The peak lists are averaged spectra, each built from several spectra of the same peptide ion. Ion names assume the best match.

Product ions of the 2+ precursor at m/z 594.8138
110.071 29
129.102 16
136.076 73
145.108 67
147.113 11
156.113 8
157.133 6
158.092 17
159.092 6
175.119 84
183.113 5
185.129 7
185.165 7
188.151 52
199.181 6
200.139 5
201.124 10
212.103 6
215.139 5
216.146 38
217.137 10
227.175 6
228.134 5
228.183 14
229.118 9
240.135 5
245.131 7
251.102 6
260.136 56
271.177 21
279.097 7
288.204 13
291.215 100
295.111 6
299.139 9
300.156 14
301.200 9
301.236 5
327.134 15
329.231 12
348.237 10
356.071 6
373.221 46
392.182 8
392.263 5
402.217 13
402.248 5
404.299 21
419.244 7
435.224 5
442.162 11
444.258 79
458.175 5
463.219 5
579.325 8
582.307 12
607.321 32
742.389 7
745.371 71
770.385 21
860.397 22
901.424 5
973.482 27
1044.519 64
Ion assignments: y1+ at 175.12, y2+ at 288.20, y3+ at 419.24, y4+ at 582.31, y5+ at 745.37, y6+ at 860.40, y7+ at 973.48, b1+ at 216.15, b2+ at 329.23, b3+ at 444.26, b4+ at 607.32, b5+ at 770.39, b6+ at 901.42, y1-NH3+ at 158.09, y2-NH3+ at 271.18, y3-NH3+ at 402.22, a1+ at 188.15, a2+ at 301.24, a4+ at 579.33, a5+ at 742.39, LD-CO internal at 201.12, ML-CO internal at 217.14, LD internal at 229.12, ML internal at 245.13, DY-CO internal at 251.10, DY internal at 279.10, YM internal at 295.11, YY-CO internal at 299.14, YY internal at 327.13, LDY internal at 392.18, DYY internal at 442.16, YYM internal at 458.18, imm(Y) at 136.08, tag ion at 145.11
Top candidate: (itraq4)-ALDYYMLR
Estimated probability: 0.99
Alternative assignments: none
Mods: an iTRAQ 4-plex tag on the N-terminus
Monoisotopic mass: 1187.6131 Da
Share of listed intensity explained: 62%
Bond coverage: 7 of 7
Residues whose order the peaks leave open: none

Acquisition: Sample species: Plasmodium falciparum. Peptide fragmentation: HCD.